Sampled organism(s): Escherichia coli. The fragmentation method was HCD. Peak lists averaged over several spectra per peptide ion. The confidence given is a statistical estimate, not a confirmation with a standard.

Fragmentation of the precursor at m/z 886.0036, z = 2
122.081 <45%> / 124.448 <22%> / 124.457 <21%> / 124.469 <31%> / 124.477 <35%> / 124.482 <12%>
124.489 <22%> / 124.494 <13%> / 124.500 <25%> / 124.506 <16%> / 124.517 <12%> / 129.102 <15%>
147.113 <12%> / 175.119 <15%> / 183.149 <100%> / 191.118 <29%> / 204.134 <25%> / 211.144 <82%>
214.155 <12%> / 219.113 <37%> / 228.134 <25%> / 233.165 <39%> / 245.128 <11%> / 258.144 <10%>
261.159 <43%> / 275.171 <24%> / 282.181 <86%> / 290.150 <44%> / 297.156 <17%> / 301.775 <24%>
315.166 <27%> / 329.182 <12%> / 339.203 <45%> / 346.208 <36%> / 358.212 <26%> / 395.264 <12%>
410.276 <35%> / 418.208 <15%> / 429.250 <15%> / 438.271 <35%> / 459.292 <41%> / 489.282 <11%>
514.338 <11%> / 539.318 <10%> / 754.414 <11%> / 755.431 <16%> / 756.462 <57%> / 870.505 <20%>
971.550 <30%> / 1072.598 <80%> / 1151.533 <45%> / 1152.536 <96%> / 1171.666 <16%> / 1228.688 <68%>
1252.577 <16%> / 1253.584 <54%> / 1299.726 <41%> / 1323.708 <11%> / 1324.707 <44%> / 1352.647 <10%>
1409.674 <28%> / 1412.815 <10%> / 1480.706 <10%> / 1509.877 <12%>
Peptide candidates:
1. IFPLAGVTTN[Deamidated]PSIIAAGK	0.90
PTMs: deamidation on N10 | Matched intensity: 18% | Bonds covered: 8 of 17 | Protein match: Fructose-6-phosphate aldolase 1 (fsaA, P78055) | Protein's organism: Escherichia coli | Order not fixed by the main ion series: I1-F2, L4-N10, P11-I13
Ions assigned: 129.102 [y_1-H2O]; 147.113 [y_1]; 204.134 [y_2]; 233.165 [a_2]; 258.144 [y_3-NH3]; 261.159 [b_2]; 275.171 [y_3]; 329.182 [y_4-NH3]; 346.208 [y_4]; 358.212 [b_3]; 459.292 [y_5]; 756.462 [y_8]